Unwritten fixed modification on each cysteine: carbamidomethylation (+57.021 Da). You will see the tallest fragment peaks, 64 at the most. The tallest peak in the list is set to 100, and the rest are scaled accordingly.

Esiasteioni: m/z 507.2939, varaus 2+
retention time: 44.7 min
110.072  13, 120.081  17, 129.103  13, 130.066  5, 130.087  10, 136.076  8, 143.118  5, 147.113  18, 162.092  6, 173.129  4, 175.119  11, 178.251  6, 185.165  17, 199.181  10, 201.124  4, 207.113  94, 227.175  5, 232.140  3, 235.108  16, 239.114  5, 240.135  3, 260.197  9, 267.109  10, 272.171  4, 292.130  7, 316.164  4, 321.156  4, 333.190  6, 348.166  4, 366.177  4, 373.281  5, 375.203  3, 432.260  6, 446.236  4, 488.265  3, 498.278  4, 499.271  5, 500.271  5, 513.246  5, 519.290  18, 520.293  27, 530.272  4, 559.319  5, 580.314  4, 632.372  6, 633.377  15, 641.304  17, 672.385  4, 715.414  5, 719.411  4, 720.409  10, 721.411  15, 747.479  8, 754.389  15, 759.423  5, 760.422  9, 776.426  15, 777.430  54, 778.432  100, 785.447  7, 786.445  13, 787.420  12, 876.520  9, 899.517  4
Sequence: HEVFQLLK [0.99]
PTMs: none
Formula: C48H76N12O12
Error: +2.6 ppm
Bonds covered: 7 of 7
Source protein: DUF4020 domain-containing protein (Moth_0643, Q2RKR8)
Location: 618-625
Organism: Moorella thermoacetica
Neutral mass: 1012.573 Da
Residues whose order the peaks leave open: none
Marked peaks: 147.113 is y1 | 260.197 is y2 | 373.281 is y3 | 747.479 is y6 | 876.520 is y7 | 267.109 is b2 | 366.177 is b3 | 513.246 is b4 | 641.304 is b5 | 321.156 is b5^2 | 754.389 is b6 | 129.103 is y1-H2O | 130.087 is y1-NH3 | 348.166 is b3-H2O | 239.114 is a2 | 375.203 is int(VFQ) | 110.072 is imm H | 120.081 is imm F
Probably co-isolated: SFGSLSVTGR, charge 2, m/z 505.77; its peaks: 175.119 is y1 | 232.140 is y2 | 235.108 is b2 | 292.130 is b3 | 333.190 is y3 | 432.260 is y4 | 519.290 is y5 | 632.372 is y6 | 776.426 is y8

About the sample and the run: Biological source: Moorella thermoacetica ATCC 39073. Experimental condition: strain: ATCC 39073. The peptides result from digestion with trypsin. Instrument and fragmentation method: Orbitrap Fusion Lumos, HCD.